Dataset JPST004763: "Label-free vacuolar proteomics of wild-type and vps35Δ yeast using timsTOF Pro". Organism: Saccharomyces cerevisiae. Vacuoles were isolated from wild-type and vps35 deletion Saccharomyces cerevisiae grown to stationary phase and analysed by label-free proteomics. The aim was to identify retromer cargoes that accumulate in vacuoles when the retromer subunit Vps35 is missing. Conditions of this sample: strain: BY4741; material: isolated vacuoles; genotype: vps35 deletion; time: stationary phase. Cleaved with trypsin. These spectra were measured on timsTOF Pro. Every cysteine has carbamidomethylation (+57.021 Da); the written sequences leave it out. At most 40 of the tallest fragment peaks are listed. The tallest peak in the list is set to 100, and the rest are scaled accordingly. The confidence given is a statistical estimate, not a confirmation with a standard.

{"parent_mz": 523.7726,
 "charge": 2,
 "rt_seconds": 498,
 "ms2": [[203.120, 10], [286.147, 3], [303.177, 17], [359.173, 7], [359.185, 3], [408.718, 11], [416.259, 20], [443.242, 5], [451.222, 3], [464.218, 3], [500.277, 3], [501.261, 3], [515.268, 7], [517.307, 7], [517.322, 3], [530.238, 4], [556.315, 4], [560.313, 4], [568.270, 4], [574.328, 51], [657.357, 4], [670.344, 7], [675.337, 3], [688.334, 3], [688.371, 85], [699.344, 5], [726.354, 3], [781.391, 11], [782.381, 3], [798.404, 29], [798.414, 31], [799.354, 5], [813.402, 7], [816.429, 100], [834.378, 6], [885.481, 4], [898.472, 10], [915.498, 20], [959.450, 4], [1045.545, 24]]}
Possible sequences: {"MVQNGTIAGR": "high"}
Mods: none
Molecular formula: C42H75N15O14S
Monoisotopic mass: 1045.5339 Da
Matched intensity: 72%
Backbone bonds with an ion: 7 of 9
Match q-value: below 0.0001
Organism: Saccharomyces cerevisiae
Measured neutral mass: 1045.531 Da
Order not shown by the fragments: A8-R10
Fragment annotation:
203.120 → a2
286.147 → y3-NH3
303.177 → y3
359.173 → b3
408.718 → y8++
416.259 → y4
500.277 → y5-NH3
517.307 → y5
530.238 → b5
556.315 → y6-H2O
574.328 → y6
688.371 → y7
726.354 → b7-H2O
798.414 → y8-H2O
816.429 → y8
898.472 → y9-NH3
915.498 → y9